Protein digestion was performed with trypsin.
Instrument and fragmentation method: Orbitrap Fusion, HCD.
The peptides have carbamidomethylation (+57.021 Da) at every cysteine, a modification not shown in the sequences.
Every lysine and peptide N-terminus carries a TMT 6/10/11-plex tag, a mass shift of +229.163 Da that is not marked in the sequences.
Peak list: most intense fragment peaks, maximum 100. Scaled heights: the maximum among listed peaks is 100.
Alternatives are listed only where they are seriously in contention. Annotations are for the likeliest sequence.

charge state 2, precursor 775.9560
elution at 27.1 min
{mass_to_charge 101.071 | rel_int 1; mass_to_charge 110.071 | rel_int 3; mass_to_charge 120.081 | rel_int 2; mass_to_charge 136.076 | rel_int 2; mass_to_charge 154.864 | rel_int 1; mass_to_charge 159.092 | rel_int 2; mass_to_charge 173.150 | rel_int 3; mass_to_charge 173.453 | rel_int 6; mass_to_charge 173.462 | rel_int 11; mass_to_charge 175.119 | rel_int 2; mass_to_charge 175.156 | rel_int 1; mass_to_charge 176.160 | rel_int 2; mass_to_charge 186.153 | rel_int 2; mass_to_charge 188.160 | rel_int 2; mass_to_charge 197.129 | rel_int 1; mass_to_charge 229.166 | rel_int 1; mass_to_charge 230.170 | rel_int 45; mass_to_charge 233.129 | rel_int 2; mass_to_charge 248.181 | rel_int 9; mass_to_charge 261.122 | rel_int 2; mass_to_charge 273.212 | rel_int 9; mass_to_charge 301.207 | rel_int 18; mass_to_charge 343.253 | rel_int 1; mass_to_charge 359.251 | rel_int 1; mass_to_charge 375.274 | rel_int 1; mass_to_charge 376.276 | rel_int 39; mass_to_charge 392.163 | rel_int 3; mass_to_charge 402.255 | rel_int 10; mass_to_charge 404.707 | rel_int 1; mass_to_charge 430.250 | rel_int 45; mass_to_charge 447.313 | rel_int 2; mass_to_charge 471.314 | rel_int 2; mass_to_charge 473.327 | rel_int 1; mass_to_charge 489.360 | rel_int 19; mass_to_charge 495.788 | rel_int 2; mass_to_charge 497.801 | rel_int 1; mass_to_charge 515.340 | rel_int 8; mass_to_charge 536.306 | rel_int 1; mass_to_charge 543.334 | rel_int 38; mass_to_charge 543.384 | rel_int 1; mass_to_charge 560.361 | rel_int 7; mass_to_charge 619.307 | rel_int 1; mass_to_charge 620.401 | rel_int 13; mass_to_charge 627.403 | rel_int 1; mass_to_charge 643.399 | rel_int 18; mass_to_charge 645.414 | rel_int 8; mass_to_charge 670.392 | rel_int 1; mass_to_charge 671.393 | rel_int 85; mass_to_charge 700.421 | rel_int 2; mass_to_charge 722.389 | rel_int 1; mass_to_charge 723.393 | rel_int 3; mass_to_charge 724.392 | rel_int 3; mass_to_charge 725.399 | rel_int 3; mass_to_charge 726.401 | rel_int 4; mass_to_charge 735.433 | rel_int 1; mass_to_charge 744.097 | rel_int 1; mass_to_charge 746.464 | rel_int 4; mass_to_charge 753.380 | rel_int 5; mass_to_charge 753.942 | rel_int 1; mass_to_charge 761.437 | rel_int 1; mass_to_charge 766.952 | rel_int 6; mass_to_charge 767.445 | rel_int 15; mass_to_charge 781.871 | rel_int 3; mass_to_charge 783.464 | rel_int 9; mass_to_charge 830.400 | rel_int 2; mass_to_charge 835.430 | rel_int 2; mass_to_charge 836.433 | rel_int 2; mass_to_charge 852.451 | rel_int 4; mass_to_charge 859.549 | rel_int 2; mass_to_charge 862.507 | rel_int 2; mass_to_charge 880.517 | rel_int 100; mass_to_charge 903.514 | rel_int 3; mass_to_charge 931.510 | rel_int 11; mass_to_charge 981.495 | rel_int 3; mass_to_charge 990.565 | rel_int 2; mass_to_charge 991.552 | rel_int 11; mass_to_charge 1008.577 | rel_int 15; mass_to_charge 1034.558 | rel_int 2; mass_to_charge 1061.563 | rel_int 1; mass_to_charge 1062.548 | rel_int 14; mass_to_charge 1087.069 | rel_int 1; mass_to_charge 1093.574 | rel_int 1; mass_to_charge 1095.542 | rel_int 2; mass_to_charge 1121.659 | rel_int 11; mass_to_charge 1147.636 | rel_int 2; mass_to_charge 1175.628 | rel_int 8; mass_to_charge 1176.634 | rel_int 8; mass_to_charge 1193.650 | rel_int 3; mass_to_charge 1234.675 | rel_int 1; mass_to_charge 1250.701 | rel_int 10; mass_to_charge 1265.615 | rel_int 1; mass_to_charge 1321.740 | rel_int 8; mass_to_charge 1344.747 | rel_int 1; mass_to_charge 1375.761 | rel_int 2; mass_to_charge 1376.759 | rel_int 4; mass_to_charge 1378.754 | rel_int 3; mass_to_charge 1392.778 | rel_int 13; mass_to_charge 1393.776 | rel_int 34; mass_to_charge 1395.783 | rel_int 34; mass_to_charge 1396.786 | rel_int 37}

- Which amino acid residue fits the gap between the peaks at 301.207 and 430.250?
  The residue mass of glutamate (E) is 129.043, which matches the gap of 129.043.

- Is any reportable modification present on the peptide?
  No modification to report.

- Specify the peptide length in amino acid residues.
  The peptide has 9 residues.

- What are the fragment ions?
  376.28 = y1 +K | 489.36 = y2 +L | 620.40 = y3 +M | 783.46 = y4 +Y | 880.52 = y5 +P | 1008.58 = y6 +Q | 1121.66 = y7 +L | 1250.70 = y8 +E | 301.21 = b1 +A | 430.25 = b2 +E | 543.33 = b3 +L | 671.39 = b4 +Q | 931.51 = b6 +PY | 1062.55 = b7 +M | 1175.63 = b8 +L | 359.25 = y1-NH3 | 991.55 = y6-NH3 | 273.21 = a1 | 402.26 = a2 | 515.34 = a3 | 643.40 = a4 | 903.51 = a6 | 1034.56 = a7 | 1147.64 = a8 | 766.95 = precursor-H2O++ | 767.45 = precursor-NH3++ | 233.13 = int(PY-CO) | 261.12 = int(PY) | 392.16 = int(PYM) | 101.07 = immonium Q | 136.08 = immonium Y | 230.17 = tag ion | 1176.63 = b8 isotope

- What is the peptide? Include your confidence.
  AELQPYMLK - 99%

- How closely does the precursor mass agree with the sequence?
  That is an error of +2.0 ppm, since the calculated m/z is 775.9545.

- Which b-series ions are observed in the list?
  b1, b2, b3, b4, b6, b7 and b8.